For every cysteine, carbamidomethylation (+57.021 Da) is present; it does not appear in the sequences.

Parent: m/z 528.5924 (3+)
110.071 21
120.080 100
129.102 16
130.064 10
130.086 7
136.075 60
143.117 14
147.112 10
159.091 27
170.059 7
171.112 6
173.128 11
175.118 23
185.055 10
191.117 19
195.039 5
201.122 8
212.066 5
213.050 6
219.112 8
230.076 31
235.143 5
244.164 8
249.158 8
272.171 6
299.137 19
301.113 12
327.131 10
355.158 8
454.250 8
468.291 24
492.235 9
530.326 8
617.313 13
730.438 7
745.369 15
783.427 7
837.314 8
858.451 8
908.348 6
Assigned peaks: 175.118 y1 +R, 454.250 y4 +AHA, 617.313 y5 +Y, 745.369 y6 +Q, 858.451 y7 +I, 230.076 b2 +DN, 301.113 b3 +A, 212.066 b2-18, 213.050 b2-17, 110.071 imm. H, 136.075 imm. Y
Call: DNAVYYIQYAHAR
P(correct): 99%
Modifications: none
Formula: C72H102N20O21
Backbone bonds with an ion: 7 of 12
Precursor neutral mass: 1582.755 Da

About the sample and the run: Digested with trypsin. Spectra were acquired by HCD fragmentation; the instrument was Q Exactive.